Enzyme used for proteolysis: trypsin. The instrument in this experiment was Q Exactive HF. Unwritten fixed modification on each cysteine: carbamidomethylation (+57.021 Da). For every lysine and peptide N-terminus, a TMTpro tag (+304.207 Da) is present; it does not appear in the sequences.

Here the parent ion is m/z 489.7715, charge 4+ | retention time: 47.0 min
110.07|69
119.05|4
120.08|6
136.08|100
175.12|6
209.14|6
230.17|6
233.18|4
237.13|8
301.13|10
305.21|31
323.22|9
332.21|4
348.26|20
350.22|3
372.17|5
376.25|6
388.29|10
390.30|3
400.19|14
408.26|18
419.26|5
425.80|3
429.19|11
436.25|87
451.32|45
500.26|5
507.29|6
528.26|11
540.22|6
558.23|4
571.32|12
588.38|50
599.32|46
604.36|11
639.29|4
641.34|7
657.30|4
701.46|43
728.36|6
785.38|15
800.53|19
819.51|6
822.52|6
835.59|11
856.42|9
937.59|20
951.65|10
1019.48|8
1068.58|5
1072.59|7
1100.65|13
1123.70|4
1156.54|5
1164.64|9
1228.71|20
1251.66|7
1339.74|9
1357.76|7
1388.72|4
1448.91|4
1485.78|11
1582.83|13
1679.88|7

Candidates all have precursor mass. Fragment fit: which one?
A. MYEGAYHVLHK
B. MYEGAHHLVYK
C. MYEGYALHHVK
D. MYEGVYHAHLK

A
Matched b and y ions by option: 15 for A, 9 for B, 9 for C and 8 for D.

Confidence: 99%
Peak assignments: 110.07: imm(H), 136.08: imm(Y), 209.14: HV-CO internal, 237.13: HV internal, 301.13: YH internal, 305.21: whole tag, 350.22: HVL internal, 372.17: AYH internal, 408.26: a1, 429.19: GAYH internal, 436.25: b1, 451.32: y1, 571.32: a2, 588.38: y2, 599.32: b2, 701.46: y3, 728.36: b3, 785.38: b4, 800.53: y4, 856.42: b5, 937.59: y5, 1019.48: b6, 1100.65: y6, 1156.54: b7, 1228.71: y8, 1339.74: y9-H2O, 1357.76: y9